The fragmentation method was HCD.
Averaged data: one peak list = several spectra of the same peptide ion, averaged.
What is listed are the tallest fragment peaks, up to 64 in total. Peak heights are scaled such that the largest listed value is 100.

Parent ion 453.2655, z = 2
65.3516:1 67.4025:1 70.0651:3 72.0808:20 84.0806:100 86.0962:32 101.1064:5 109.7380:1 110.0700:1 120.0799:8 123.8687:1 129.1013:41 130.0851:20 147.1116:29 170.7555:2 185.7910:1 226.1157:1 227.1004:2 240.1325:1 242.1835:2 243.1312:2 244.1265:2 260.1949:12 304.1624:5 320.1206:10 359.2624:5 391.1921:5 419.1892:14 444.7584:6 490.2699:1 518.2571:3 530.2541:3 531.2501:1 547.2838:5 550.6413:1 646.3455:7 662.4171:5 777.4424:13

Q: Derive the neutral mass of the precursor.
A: The calculation (m/z − 1.00728) × 2 returns 904.516 Da.

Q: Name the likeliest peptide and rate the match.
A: KDM(+15.99)RVLK
Estimated confidence: confident, 99%

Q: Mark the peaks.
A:
72.0808	imm(V)
84.0806	imm(K-NH3)
86.0962	imm(L/I)
101.1064	a1
129.1013	y1-H2O
130.0851	y1-NH3
147.1116	y1
226.1157	b2-H2O
227.1004	b2-NH3
242.1835	y2-H2O
244.1265	b2
260.1949	y2
359.2624	y3
444.7584	prec-NH3++
530.2541	b4-NH3
531.2501	b4-NH3 isotope
547.2838	b4
646.3455	b5
662.4171	y5
777.4424	y6

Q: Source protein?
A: Dynein regulatory complex subunit 4 (Gas8, Q60779), residues 140 to 146.